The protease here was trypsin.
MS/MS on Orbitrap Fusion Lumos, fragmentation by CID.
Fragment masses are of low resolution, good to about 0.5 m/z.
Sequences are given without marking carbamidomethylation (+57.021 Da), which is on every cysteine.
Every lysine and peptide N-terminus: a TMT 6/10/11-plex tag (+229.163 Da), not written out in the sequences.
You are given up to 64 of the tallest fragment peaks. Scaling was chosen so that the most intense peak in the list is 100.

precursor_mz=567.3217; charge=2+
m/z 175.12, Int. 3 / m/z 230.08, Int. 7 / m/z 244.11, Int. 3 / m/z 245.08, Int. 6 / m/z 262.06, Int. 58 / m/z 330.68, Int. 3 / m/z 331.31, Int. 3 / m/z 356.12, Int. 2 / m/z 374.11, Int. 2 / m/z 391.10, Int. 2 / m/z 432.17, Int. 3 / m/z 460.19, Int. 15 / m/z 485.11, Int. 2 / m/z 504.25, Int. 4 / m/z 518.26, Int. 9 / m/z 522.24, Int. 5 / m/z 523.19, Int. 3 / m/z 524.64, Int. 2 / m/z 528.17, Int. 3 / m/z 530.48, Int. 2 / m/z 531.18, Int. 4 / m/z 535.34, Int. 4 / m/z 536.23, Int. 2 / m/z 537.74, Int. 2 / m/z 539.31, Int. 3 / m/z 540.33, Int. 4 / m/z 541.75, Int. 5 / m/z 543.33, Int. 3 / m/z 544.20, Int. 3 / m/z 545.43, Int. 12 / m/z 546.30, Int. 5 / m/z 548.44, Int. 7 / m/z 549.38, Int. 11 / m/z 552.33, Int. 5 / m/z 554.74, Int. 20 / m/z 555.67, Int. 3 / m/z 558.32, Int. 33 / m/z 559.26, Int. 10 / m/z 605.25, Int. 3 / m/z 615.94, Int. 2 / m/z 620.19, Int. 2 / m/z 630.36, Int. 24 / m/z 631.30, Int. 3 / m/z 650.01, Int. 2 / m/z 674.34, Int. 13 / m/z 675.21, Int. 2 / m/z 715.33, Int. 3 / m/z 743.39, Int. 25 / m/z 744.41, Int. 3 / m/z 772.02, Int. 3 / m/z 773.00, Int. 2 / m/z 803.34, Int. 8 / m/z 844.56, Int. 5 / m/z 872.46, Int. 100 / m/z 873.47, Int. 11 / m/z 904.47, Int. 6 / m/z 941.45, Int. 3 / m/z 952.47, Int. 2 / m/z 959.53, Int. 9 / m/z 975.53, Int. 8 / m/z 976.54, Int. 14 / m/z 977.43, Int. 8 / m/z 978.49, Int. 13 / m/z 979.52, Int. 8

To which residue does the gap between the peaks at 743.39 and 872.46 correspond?
The separation is 129.07, consistent with glutamate (E) at residue mass 129.04.

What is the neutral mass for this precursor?
Subtract 1.00728 from the m/z and multiply the result by 2: 1132.629 Da.

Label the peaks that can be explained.
y1 = 175.12, y2-NH3 = 245.08, y2 = 262.06, b1 = 331.31, y3-NH3 = 374.11, y3 = 391.10, a2 = 432.17, b2 = 460.19, y4 = 504.25, p-H2O++ = 558.32, b3 = 559.26, b4 = 630.36, b4 isotope = 631.30, y6 = 674.34, y6 isotope = 675.21, b5 = 743.39, b5 isotope = 744.41, y7 = 803.34, b6 = 872.46, b6 isotope = 873.47, b7-H2O = 941.45, b7 = 959.53

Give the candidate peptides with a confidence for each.
TEVAIESR (confidence 0.99)